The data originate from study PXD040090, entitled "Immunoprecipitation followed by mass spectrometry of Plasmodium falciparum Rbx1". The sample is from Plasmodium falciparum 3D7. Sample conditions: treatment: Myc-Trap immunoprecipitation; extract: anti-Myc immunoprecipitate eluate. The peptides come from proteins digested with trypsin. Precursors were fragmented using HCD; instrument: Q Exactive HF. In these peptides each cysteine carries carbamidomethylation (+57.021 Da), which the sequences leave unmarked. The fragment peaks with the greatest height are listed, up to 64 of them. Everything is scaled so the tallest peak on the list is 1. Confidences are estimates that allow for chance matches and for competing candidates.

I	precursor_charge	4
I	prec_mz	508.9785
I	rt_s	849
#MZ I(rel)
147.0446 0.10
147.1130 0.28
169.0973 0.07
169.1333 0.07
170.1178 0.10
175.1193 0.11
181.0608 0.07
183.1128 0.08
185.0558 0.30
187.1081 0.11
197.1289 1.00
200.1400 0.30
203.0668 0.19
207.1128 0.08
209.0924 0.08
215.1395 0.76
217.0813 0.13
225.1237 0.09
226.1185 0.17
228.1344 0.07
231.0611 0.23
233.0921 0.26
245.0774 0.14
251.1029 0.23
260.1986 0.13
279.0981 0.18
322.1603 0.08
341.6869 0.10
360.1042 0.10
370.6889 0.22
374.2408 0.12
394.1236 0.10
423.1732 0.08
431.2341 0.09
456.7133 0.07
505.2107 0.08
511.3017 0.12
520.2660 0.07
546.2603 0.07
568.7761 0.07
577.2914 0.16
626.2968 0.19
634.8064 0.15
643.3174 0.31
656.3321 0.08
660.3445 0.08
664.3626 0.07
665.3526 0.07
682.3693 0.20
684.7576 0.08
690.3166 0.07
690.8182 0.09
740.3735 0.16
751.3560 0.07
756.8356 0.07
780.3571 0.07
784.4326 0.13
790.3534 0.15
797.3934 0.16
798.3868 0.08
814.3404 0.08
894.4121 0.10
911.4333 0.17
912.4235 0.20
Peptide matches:
* EIYDDEN(+0.98)NKNDGNHNIK (0.70)
* EIYDDENNKN(+0.98)DGNHNIK (0.15)
* EIYDDENN(+0.98)KNDGNHNIK (0.05)
The peaks do not settle the modification site.
Protein match: acetate--CoA ligase (PF3D7_0627800, C6KTB4)
Protein positions: 38-54
Marked peaks (first sequence):
y1: 147.11
a2: 215.14
b2-H2O: 225.12
y2: 260.20
y6^2: 341.69
int DDE: 360.10
y3: 374.24
int YDD: 394.12
int GNHN: 423.17
y4: 511.30
y9^2: 520.27
y10-NH3^2: 568.78
y10^2: 577.29
y11-NH3^2: 626.30
y11^2: 634.81
y6: 682.37
y12-H2O^2: 690.32
y12-NH3^2: 690.82
y13^2: 756.84
y7-NH3: 780.36
y7: 797.39
y14^2: 814.34
y8-NH3: 894.41
y8: 911.43